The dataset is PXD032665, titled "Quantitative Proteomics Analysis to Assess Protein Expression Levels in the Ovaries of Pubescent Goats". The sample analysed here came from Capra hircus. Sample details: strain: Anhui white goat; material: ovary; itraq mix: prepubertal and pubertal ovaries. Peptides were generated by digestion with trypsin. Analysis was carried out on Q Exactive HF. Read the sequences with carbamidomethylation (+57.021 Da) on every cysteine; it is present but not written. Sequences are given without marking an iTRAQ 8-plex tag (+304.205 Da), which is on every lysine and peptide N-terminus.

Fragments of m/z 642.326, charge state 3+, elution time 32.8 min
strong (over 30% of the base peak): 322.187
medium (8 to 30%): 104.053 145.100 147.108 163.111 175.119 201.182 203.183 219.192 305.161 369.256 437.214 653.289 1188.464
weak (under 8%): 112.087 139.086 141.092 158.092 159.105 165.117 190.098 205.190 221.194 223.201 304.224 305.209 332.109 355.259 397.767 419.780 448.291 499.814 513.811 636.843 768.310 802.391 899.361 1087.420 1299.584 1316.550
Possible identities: {"KTGMMDTDDFR": "99%"}
Mods: only the fixed ones | Cleavages seen: 9 of 10 | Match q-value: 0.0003 | Order not shown by the fragments: T7-D8
Peak annotations:
175.119  y1
322.187  y2
437.214  y3
653.289  y5
768.310  y6
899.361  y7
1087.420  y9
1188.464  y10
369.256  b1++
419.780  b2++
448.291  b3++
513.811  b4++
636.843  b6++
802.391  b9++
158.092  y1-NH3
305.161  y2-NH3
332.109  int DTD
104.053  immonium M
112.087  immonium R-NH3
305.209  intact tag